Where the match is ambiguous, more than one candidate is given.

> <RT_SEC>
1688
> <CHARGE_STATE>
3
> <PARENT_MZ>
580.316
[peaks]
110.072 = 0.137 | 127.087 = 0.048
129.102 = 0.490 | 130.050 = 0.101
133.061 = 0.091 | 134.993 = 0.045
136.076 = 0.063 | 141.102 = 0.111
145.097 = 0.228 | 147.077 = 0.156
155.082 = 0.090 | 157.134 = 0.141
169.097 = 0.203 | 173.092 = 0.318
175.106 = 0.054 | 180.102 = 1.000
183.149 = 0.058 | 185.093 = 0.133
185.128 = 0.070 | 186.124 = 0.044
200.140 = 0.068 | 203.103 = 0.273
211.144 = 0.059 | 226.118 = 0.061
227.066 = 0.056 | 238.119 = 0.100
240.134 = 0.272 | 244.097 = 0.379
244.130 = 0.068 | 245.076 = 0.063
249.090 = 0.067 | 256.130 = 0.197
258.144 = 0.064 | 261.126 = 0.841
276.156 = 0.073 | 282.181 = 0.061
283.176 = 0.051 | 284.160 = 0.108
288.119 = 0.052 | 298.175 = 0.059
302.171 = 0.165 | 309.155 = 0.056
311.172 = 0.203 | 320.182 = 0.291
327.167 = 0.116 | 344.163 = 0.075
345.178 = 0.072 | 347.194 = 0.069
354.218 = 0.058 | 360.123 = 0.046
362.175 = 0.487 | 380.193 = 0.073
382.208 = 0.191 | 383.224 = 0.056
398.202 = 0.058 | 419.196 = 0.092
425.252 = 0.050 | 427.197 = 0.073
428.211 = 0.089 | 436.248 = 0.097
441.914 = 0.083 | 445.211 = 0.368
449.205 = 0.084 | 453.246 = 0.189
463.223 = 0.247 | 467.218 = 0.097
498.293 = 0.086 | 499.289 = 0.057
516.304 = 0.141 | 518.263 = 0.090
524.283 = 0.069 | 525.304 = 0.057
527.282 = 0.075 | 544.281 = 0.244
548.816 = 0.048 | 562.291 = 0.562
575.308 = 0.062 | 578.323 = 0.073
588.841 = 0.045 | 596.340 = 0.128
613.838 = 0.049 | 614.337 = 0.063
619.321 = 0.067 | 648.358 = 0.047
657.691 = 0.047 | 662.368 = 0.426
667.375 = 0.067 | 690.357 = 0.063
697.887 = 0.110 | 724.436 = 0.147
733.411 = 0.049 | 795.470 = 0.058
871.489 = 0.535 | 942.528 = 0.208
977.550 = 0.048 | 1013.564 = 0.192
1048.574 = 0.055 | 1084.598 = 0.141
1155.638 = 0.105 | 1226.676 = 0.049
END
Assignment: ATTAAPAAAAAPAKVEAKE [0.99]
Formula: C75H127N21O26; Calculated mass: 1737.9261 Da; Matched intensity: 33%; Protein match: Large ribosomal subunit protein uL10 (RPLP0, P05388); Location: 284-302; Organism: Homo sapiens; Measured neutral mass: 1737.926 Da; Order taken from the database: A1-T2, P12-K14, V15-E16, K18-E19
Identified fragments:
ion	m/z
y1-18	130.050
a2	145.097
b2-18	155.082
b2	173.092
TAA-18 internal	226.118
AAP internal	240.134
TAA internal	244.130
b3-18	256.130
y2-18	258.144
y2	276.156
AAPA internal	311.172
b4-18	327.167
b4	345.178
y3	347.194
PAAAA internal	382.208
b5-18	398.202
y8^2	436.248
PAAAAA internal	453.246
PAKVE internal	525.304
y5	575.308
y12^2	578.323
PAKVEA internal	596.340
y13^2	613.838
y13^2 13C	614.337
y14^2	662.368
y15^2	697.887
y16^2	733.411
y8	871.489
y9	942.528
y10	1013.564
y11	1084.598
y12	1155.638
y13	1226.676

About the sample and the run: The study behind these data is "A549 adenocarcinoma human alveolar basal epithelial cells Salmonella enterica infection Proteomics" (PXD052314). Species in the dataset: Escherichia coli and Homo sapiens. Digestion enzyme: none used. The instrument in this experiment was Orbitrap Exploris 480; ions were fragmented by HCD.